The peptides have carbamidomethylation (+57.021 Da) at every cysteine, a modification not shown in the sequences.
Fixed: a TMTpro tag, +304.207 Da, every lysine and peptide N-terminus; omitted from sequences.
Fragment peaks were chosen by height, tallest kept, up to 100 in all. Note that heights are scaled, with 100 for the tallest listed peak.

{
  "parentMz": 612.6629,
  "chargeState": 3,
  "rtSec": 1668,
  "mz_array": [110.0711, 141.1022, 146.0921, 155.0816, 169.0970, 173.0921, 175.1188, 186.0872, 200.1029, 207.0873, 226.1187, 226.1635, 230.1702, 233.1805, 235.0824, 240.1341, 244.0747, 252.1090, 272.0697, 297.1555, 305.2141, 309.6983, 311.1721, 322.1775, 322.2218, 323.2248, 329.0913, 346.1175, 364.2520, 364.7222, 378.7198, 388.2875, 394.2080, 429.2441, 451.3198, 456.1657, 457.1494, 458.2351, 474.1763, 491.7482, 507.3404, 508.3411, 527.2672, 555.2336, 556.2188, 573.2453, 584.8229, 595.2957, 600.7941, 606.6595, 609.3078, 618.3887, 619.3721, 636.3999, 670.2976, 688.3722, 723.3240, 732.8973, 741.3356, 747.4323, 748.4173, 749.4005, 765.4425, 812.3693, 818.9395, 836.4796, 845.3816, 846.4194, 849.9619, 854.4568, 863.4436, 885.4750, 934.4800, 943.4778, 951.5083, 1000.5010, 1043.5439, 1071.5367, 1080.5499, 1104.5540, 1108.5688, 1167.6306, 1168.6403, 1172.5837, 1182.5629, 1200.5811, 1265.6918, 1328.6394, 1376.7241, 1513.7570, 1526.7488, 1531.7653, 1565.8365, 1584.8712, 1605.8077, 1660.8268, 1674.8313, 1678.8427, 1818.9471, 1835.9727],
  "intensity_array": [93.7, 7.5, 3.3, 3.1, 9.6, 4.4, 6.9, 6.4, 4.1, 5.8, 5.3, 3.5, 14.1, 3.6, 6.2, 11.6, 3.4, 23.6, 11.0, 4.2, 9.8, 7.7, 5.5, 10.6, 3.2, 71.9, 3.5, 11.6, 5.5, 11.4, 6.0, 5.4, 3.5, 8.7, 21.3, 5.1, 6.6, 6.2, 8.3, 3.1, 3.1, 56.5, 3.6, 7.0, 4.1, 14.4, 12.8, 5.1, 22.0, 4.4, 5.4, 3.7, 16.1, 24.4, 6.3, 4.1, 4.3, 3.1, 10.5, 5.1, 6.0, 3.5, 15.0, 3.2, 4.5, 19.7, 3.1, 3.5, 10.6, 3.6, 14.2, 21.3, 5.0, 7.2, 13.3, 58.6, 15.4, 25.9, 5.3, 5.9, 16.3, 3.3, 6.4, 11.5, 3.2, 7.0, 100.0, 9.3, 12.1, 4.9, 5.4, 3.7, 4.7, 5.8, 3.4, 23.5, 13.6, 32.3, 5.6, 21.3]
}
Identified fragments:
451.3198 y1 +K
226.1635 y1^2
508.3411 y2 +G
636.3999 y3 +Q
765.4425 y4 +E
836.4796 y5 +A
951.5083 y6 +D
1080.5499 y7 +E
322.1775 b3^2 +HNS
378.7198 b4^2 +L
885.4750 b5 +E
1000.5010 b6 +D
1071.5367 b7 +A
1200.5811 b8 +E
600.7941 b8^2
1328.6394 b9 +Q
618.3887 y3-H2O
619.3721 y3-NH3
747.4323 y4-H2O
748.4173 y4-NH3
934.4800 y6-NH3
491.7482 b6-H2O^2
527.2672 b7-H2O^2
1182.5629 b8-H2O
1043.5439 a7
1172.5837 a8
606.6595 p-H2O^3
1835.9727 p
110.0711 immonium H
305.2141 intact tag
Ranked matches:
1. HNSLEDAEQGK (near certain)
Chemical formula: C65[13C]14H128N18[15N]4O27; Precursor mass error: -0.1 ppm; Explained intensity: 43%; Bond coverage: 8 of 10; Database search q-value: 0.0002; Species: Rattus norvegicus; Precursor neutral mass: 1834.967 Da

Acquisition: The analysed material came from Rattus norvegicus. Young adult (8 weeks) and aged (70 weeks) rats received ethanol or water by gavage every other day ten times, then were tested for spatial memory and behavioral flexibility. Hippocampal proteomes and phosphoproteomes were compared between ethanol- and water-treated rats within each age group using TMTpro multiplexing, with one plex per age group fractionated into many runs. Sample details: material: hippocampus; time: young adult (8 weeks old at start); tmt mix: ethanol gavage and water gavage rats; fraction: 16. Proteins were cut into peptides with trypsin. The instrument was Q Exactive HF.